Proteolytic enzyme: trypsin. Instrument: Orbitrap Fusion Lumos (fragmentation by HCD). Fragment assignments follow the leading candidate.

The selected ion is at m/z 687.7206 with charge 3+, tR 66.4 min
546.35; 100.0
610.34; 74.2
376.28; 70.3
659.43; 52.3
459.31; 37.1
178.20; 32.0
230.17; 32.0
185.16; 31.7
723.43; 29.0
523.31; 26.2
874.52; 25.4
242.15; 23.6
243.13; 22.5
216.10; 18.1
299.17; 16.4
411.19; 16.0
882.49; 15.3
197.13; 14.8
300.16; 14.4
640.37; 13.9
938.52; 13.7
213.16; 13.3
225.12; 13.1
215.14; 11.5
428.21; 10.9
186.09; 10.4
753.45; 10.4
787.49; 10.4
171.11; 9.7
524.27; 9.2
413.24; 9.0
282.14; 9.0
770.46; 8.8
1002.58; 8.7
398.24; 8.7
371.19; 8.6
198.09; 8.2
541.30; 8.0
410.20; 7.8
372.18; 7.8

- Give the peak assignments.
  y1 376.28, y2 523.31, y3 610.34, y4 723.43, y6 938.52, b2 213.16, b4 398.24, b6 640.37, b7 753.45, b8 882.49, y2-CH4SO 459.31, y3-CH4SO 546.35, y4-CH4SO 659.43, y5-CH4SO 787.49, y6-CH4SO 874.52, y7-CH4SO 1002.58, a2 185.16, internal GLE-H2O 282.14, internal LQG 299.17, internal GLE 300.16, internal ELQ 371.19, internal EIE 372.18, internal GLEI 413.24, internal QGLE 428.21, whole tag 230.17

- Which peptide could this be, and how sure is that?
  VLQGLEIELQSQLSM(ox)K(tmt) (99%)